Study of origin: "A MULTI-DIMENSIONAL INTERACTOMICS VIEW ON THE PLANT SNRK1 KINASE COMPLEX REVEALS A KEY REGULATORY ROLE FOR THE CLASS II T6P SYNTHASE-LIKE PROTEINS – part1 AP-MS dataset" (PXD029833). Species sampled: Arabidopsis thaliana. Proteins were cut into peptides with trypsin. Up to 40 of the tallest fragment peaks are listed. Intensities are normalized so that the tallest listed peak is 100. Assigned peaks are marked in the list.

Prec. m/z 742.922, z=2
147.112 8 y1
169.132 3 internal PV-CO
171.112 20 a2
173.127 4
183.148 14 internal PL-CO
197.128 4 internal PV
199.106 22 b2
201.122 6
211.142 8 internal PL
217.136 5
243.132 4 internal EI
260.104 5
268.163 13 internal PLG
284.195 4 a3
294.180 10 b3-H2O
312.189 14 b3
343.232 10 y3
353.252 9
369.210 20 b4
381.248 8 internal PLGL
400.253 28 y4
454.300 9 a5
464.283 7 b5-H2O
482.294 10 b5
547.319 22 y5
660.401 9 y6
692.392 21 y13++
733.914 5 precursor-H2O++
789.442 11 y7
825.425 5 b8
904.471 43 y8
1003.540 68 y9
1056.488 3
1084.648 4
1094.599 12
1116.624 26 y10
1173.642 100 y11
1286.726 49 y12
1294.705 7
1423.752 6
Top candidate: TPLGLVDEIFGPVK [secure]
Mods: none; Chemical formula: C70H113N15O20; Monoisotopic mass: 1483.8286 Da; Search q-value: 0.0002; Precursor neutral mass: 1483.829 Da; Stretches of unproven order: P12-V13